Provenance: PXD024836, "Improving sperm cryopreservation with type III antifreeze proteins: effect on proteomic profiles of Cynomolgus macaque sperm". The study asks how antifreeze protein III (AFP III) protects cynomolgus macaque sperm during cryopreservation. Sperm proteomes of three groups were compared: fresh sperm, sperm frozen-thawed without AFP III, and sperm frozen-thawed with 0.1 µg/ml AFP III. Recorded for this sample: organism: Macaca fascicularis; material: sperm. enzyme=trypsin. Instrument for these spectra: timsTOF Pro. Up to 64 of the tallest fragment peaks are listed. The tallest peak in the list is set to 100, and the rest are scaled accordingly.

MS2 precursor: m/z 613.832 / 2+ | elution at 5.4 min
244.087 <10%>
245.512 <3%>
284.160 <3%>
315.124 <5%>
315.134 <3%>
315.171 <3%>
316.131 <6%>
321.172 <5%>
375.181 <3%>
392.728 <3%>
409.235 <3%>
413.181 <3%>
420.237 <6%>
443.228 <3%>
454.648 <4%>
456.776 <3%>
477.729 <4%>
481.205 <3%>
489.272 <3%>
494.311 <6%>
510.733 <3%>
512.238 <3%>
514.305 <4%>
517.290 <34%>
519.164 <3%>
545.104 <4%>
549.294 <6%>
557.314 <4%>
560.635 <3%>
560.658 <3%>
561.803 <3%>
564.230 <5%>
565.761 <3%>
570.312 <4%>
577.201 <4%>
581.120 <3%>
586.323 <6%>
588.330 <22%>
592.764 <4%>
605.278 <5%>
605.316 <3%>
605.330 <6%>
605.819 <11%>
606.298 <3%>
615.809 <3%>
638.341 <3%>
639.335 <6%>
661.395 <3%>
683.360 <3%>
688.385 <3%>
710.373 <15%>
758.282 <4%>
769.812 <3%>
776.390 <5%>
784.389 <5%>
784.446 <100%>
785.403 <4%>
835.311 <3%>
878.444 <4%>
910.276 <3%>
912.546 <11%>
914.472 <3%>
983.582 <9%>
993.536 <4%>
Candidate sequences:
1) NEAKPVAPVSSK (0.99)
Modified residues: none
Elemental formula: C53H91N15O18
Calculated mass: 1225.6667 Da
Explained intensity: 58%
Backbone bonds with an ion: 8 of 11
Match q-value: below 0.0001
Residues the ladder does not order: N1-E2, P5-V6, S11-K12
Fragment assignments:
244.087 <10%> b2
245.512 <3%> unknown
284.160 <3%> PVS internal
315.124 <5%> unknown
315.134 <3%> b3
315.171 <3%> unknown
316.131 <6%> unknown
321.172 <5%> y3
375.181 <3%> unknown
392.728 <3%> y8^2
409.235 <3%> unknown
413.181 <3%> unknown
420.237 <6%> y4
443.228 <3%> b4
454.648 <4%> unknown
456.776 <3%> y9^2
477.729 <4%> unknown
481.205 <3%> unknown
489.272 <3%> unknown
494.311 <6%> unknown
510.733 <3%> unknown
512.238 <3%> unknown
514.305 <4%> unknown
517.290 <34%> y5
519.164 <3%> unknown
545.104 <4%> unknown
549.294 <6%> unknown
557.314 <4%> unknown
560.635 <3%> unknown
560.658 <3%> unknown
561.803 <3%> unknown
564.230 <5%> unknown
565.761 <3%> unknown
570.312 <4%> y6-H2O
577.201 <4%> unknown
581.120 <3%> unknown
586.323 <6%> unknown
588.330 <22%> y6
592.764 <4%> unknown
605.278 <5%> unknown
605.316 <3%> unknown
605.330 <6%> p-NH3^2
605.819 <11%> unknown
606.298 <3%> unknown
615.809 <3%> unknown
638.341 <3%> unknown
639.335 <6%> b6
661.395 <3%> unknown
683.360 <3%> unknown
688.385 <3%> unknown
710.373 <15%> b7
758.282 <4%> unknown
769.812 <3%> unknown
776.390 <5%> unknown
784.389 <5%> unknown
784.446 <100%> y8
785.403 <4%> unknown
835.311 <3%> unknown
878.444 <4%> unknown
910.276 <3%> unknown
912.546 <11%> y9
914.472 <3%> unknown
983.582 <9%> y10
993.536 <4%> b10